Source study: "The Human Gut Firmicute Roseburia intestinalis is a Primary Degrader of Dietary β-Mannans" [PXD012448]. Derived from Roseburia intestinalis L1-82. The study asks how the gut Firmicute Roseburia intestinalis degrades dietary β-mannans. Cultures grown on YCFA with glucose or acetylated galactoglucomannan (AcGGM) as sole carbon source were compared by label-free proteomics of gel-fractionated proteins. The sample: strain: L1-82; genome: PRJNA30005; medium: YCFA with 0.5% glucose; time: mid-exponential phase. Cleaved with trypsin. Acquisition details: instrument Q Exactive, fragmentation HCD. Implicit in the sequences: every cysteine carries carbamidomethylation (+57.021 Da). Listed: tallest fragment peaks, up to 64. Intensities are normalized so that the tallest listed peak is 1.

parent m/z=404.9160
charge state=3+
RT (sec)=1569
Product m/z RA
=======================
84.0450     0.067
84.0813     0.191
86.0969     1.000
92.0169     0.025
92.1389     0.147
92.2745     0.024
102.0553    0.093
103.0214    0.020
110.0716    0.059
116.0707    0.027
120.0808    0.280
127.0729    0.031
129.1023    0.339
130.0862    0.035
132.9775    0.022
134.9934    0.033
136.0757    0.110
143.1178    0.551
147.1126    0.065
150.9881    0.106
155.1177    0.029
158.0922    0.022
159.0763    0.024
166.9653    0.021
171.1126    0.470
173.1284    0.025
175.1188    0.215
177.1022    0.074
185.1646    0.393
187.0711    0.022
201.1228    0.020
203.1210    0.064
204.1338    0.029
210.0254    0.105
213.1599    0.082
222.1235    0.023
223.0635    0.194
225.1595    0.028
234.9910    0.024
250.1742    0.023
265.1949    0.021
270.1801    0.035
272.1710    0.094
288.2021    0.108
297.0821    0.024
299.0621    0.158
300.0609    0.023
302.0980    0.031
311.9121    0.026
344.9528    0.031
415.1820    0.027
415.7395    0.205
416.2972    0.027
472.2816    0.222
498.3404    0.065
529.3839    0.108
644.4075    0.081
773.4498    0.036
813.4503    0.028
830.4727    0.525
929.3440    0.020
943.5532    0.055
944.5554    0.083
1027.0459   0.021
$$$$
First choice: VAVIGEN(+0.98)LKIR
Estimated confidence: almost certain
Mods: deamidation on N7
Calculated monoisotopic mass: 1211.7238 Da
Mass error: +2.0 ppm
Bond coverage: 9 of 10
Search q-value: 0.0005
Source protein: Elongation factor Ts (tsf, C7GBS4)
Protein positions: 132-142
Species: Roseburia intestinalis
Precursor neutral mass: 1211.726 Da
Order not shown by the fragments: V1-A2
Marked peaks:
- 84.0450: imm. E-H2O
- 84.0813: imm. K-NH3
- 86.0969: imm. L/I
- 102.0553: imm. E
- 143.1178: a2
- 158.0922: y1-NH3
- 159.0763: int(GE-CO)
- 171.1126: b2
- 175.1188: y1
- 185.1646: int(VI-CO)
- 187.0711: int(GE)
- 213.1599: int(VI)
- 265.1949: y4++
- 270.1801: b3
- 288.2021: y2
- 302.0980: int(GEN(+0.98))
- 415.1820: int(IGEN(+0.98))
- 415.7395: y7++
- 416.2972: y3
- 472.2816: y8++
- 529.3839: y4
- 644.4075: y5
- 773.4498: y6
- 813.4503: y7-NH3
- 830.4727: y7
- 943.5532: y8